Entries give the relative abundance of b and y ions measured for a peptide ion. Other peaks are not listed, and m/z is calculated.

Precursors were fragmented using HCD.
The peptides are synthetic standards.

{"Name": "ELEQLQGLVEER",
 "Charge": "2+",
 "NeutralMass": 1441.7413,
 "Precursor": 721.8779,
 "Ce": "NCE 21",
 "mz_values": [175.119, 243.134, 304.162, 372.177, 415.722, 433.204, 500.235, 532.273, 536.293, 600.815, 613.319, 645.357, 657.357, 702.378, 741.378, 798.399, 830.437, 911.483, 943.521, 1010.552, 1071.579, 1139.594, 1200.622, 1268.637],
 "intensity_values": [6, 13, 15, 11, 1, 44, 16, 40, 12, 27, 29, 10, 3, 100, 19, 3, 85, 10, 41, 12, 25, 4, 13, 2],
 "annotation": ["y1", "b2", "y2", "b3", "y7^2+", "y3", "b4", "y4", "y9^2+", "y10^2+", "b5", "y5", "y11^2+", "y6", "b6", "b7", "y7", "b8", "y8", "b9", "y9", "b10", "y10", "b11"]}

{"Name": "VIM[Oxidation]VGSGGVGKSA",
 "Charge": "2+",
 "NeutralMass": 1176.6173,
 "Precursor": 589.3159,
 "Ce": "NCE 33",
 "mz_values": [177.087, 213.160, 305.182, 331.677, 360.195, 362.203, 459.264, 461.272, 483.240, 516.285, 518.293, 539.782, 544.792, 575.315, 603.317, 660.339, 662.347, 717.360, 719.368, 816.428, 818.437, 873.450, 965.472, 1001.545, 1078.556],
 "intensity_values": [13, 51, 11, 1, 100, 32, 5, 6, 14, 3, 8, 9, 1, 15, 1, 1, 16, 4, 66, 1, 44, 1, 38, 1, 2],
 "annotation": ["y2", "b2", "y3", "y8^2+", "b3", "y4", "b4", "y5", "y11^2+", "b5", "y6", "y12^2+", "b12^2+", "y7", "b6", "b7", "y8", "b8", "y9", "b9", "y10", "b10", "y11", "b11", "y12"]}

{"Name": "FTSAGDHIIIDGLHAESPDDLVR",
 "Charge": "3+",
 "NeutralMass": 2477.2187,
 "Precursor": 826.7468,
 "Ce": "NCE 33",
 "mz_values": [175.119, 249.123, 387.271, 502.298, 569.778, 579.241, 617.325, 654.831, 712.344, 714.378, 716.300, 739.375, 768.886, 774.894, 801.410, 825.428, 829.384, 839.415, 881.970, 882.931, 930.453, 931.458, 942.468, 950.500, 1001.490, 1036.524, 1046.484, 1055.552, 1072.043, 1115.559, 1138.549, 1170.579, 1227.600, 1308.654, 1340.684, 1423.681, 1536.765, 1649.849],
 "intensity_values": [32, 18, 31, 31, 64, 5, 5, 35, 10, 40, 15, 17, 9, 7, 56, 28, 22, 10, 19, 6, 59, 22, 16, 12, 100, 12, 7, 10, 8, 20, 23, 17, 15, 15, 29, 10, 10, 9],
 "annotation": ["y1", "b2", "y3", "y4", "y10^2+", "b6", "y5", "y12^2+", "y13^2+", "y6", "b7", "b14^2+", "y14^2+", "b15^2+", "y7", "y15^2+", "b8", "b16^2+", "y16^2+", "b17^2+", "y8", "b18^2+", "b9", "y17^2+", "y9", "y19^2+", "b20^2+", "b10", "y20^2+", "y21^2+", "y10", "b11", "b12", "y12", "b13", "y13", "y14", "y15"]}

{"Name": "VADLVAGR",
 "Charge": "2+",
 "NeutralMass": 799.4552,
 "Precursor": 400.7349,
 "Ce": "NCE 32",
 "mz_values": [171.113, 175.119, 201.627, 232.140, 258.169, 286.140, 303.178, 399.224, 402.246, 515.330, 630.357, 701.394],
 "intensity_values": [32, 14, 1, 7, 1, 37, 35, 6, 50, 59, 100, 58],
 "annotation": ["b2", "y1", "y4^2+", "y2", "y5^2+", "b3", "y3", "b4", "y4", "y5", "y6", "y7"]}

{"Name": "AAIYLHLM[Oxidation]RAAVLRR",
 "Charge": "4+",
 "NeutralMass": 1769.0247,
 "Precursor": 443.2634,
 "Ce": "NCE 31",
 "mz_values": [143.081, 175.119, 229.154, 256.166, 281.187, 330.199, 367.894, 413.580, 419.229, 421.278, 444.304, 451.275, 494.795, 505.629, 543.324, 551.337, 567.003, 614.410, 619.867, 676.409, 757.940],
 "intensity_values": [15, 30, 2, 6, 1, 1, 4, 33, 9, 2, 1, 47, 5, 100, 49, 12, 16, 2, 15, 8, 5],
 "annotation": ["b2", "y1", "y6^3+", "b3", "y7^3+", "y8^3+", "y9^3+", "y10^3+", "b4", "y7^2+", "y3", "y11^3+", "y8^2+", "y12^3+", "y13^3+", "y9^2+", "y14^3+", "y5", "y10^2+", "y11^2+", "y12^2+"]}

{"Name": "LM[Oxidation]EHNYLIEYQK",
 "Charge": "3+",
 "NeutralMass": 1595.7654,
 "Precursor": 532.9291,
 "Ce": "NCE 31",
 "mz_values": [147.113, 261.127, 275.171, 321.139, 340.684, 402.671, 438.235, 459.213, 515.755, 527.228, 567.277, 604.309, 641.271, 668.830, 680.361, 742.348, 793.445, 804.334, 917.419, 956.509, 1030.503, 1070.552],
 "intensity_values": [31, 6, 15, 23, 7, 37, 44, 7, 7, 11, 69, 12, 23, 9, 100, 26, 25, 39, 24, 5, 5, 4],
 "annotation": ["y1", "b2", "y2", "b5^2+", "y5^2+", "b6^2+", "y3", "b7^2+", "b8^2+", "b4", "y4", "y9^2+", "b5", "y10^2+", "y5", "y11^2+", "y6", "b6", "b7", "y7", "b8", "y8"]}